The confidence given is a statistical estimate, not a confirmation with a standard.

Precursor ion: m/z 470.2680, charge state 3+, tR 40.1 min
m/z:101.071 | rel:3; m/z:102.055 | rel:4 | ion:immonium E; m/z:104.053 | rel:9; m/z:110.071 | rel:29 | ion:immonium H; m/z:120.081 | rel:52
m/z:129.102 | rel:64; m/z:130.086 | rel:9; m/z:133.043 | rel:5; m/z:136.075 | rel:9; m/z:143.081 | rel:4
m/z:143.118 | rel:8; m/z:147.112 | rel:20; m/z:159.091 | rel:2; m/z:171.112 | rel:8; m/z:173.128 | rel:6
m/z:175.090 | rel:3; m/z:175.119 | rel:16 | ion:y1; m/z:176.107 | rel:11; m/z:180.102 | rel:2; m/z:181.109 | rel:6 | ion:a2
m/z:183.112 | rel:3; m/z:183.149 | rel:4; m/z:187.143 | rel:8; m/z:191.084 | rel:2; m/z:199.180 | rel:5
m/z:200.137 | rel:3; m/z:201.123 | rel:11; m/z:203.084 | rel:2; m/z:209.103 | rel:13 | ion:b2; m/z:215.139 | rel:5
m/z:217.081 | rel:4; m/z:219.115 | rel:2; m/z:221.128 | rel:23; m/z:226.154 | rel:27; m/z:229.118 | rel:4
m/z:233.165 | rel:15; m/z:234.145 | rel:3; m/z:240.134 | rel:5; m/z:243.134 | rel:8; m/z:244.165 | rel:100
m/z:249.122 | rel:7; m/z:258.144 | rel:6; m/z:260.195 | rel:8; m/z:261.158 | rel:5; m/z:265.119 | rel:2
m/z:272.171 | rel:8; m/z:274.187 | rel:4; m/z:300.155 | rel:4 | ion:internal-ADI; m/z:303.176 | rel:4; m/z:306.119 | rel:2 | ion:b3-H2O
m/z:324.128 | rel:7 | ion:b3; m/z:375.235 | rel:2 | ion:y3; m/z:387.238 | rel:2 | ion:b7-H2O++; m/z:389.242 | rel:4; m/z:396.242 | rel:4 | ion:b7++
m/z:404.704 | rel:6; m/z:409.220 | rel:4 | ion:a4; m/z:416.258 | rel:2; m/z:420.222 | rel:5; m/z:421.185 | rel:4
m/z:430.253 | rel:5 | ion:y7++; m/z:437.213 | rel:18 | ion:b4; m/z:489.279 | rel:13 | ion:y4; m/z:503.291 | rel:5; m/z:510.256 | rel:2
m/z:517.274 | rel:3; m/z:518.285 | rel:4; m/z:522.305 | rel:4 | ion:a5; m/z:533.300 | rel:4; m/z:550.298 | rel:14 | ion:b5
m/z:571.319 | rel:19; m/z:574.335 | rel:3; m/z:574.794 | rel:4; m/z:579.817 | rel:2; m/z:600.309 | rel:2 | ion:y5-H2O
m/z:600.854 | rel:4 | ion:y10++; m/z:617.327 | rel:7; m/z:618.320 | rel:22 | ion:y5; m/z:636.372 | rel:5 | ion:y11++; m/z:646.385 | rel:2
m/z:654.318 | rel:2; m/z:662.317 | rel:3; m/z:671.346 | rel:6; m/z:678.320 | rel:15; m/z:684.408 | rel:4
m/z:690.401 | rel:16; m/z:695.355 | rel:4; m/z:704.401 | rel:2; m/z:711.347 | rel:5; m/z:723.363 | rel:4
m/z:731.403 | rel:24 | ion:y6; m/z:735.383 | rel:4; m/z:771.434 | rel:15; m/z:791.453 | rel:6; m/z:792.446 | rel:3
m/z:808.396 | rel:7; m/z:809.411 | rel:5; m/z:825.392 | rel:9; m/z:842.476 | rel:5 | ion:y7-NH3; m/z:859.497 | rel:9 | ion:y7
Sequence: HADIIKLENSIR [0.99]
Modified residues: none
Molecular formula: C61H105N19O19
Monoisotopic mass: 1407.7834 Da
Mass error: -0.9 ppm
Share of listed intensity explained: 24%
Bonds covered: 10 of 11
Precursor neutral mass: 1407.782 Da
Order not shown by the fragments: S10-I11

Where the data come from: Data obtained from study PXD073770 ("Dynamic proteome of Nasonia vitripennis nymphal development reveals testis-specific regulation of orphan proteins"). The sample analysed here came from Nasonia vitripennis. Enzyme: trypsin. Tandem mass spectra were obtained on Q Exactive HF.